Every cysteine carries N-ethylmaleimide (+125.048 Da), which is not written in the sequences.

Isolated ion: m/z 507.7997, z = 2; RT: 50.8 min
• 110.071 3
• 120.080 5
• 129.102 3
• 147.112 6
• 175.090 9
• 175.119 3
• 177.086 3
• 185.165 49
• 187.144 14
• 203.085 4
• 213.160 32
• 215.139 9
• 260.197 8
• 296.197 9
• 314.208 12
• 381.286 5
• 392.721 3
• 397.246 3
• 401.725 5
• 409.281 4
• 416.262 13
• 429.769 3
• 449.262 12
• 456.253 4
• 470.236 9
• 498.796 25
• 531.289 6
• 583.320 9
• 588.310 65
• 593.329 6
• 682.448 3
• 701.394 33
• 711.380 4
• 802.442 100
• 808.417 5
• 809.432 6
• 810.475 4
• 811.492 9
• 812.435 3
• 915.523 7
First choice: VLTIGDGIAR
ID confidence: very high, 99%
Elemental formula: C44H79N13O14
Calculated mass: 1013.5869 Da
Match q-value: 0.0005
Order not shown by the fragments: G7-A9
Fragment annotation: 175.119 y1, 185.165 a2, 187.144 LT-CO internal, 213.160 b2, 215.139 LT internal, 296.197 b3-H2O, 314.208 b3, 392.721 y8-H2O++, 401.725 y8++, 409.281 b4-H2O, 416.262 y4, 449.262 y9-H2O++, 498.796 p-H2O++, 531.289 y5, 588.310 y6, 701.394 y7, 802.442 y8, 915.523 y9
Probably mixed in: DRPTIQSQFADLK [z=3] - 147.112 y1, 260.197 y2, 470.236 b4, 583.320 b5, 593.329 y5, 711.380 b6, 808.417 y7

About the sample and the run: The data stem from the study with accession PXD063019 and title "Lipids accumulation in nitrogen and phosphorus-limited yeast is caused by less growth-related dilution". Species listed for the study: Yarrowia lipolytica and Rhodotorula toruloides. The sample: strain: IFO0880; material: cells; method: label-free data-dependent acquisition, Orbitrap Fusion Lumos. The proteins were cleaved with trypsin. The technique used to fragment the peptides was HCD.